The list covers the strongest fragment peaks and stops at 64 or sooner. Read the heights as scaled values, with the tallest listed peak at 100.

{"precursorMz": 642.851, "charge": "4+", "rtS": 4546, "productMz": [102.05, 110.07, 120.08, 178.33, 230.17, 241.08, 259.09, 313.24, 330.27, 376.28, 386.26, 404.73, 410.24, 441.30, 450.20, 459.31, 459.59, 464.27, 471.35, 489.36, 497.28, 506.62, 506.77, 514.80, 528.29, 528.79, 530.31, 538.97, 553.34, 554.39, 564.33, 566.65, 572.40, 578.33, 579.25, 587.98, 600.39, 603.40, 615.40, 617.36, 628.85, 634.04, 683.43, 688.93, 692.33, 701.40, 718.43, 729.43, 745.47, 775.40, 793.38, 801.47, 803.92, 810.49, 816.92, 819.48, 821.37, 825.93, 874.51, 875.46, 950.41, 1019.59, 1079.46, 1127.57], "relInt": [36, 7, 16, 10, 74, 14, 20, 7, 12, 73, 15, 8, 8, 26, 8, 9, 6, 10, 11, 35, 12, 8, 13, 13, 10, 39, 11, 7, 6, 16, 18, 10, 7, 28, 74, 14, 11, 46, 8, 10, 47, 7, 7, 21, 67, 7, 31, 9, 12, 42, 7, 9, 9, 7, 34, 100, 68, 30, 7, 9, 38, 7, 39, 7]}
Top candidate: (+229.16)-C(+45.99)AELEEELK(+229.16)TVTN(+0.98)NLK(+229.16)
Conf.: 0.98
Molecular formula: C102[13C]12H193N22[15N]3O36S2; Intensity explained: 72%; Species: Mus musculus
What each peak is:
ion	m/z
imm E	102.05
cleaved tag	230.17
int(EE-H2O)	241.08
int(EE)	259.09
y1	376.28
y5(2+)	410.24
int(K(+229.16)T-H2O)	441.30
b2	450.20
int(K(+229.16)T)	459.31
y2-H2O	471.35
y2	489.36
int(LK(+229.16)T-H2O)	554.39
int(LK(+229.16)T)	572.40
b3	579.25
int(ELK(+229.16))	600.39
y3	603.40
y8(2+)	688.93
b4	692.33
y4-NH3	701.40
y4	718.43
int(EELK(+229.16))	729.43
y9(2+)	745.47
b9(2+)	775.40
a5	793.38
y5-H2O	801.47
b10-H2O(2+)	816.92
y5	819.48
b5	821.37
b10(2+)	825.93
y11(2+)	874.51
b11(2+)	875.46
b6	950.41
y7	1019.59
b7	1079.46

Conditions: Sample origin: Mus musculus. Recorded for this sample: strain: C57BL/6J; material: quadriceps muscle; extract: TiO2 phosphopeptide enrichment (acetyl-lysine flow-through); sex: female; mixed groups: young, aged, aged + Corylin, pooled reference. Proteolysis: trypsin. Measurements were performed with Orbitrap Fusion Lumos as the instrument.